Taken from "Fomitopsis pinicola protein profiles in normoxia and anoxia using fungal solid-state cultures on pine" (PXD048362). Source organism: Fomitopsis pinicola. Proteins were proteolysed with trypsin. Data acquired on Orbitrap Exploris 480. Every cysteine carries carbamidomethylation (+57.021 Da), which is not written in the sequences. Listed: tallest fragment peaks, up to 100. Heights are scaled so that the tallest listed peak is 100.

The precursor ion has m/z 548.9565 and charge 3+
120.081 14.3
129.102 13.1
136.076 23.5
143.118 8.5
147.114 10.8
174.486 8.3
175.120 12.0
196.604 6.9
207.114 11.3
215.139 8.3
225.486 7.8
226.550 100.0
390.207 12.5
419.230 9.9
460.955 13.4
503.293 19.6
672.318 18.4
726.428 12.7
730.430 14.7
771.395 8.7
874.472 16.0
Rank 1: DKEDLAVGSGGLISQR, 0.90
Precursor mass error: -0.1 ppm
Protein match: Xylanolytic transcriptional activator regulatory domain-containing protein (FOMPIDRAFT_127432, S8F6I0)
Fragment matches: 175.120 is y1 | 390.207 is y3 | 503.293 is y4 | 672.318 is b6 | 730.430 is y7 | 771.395 is b7 | 874.472 is y9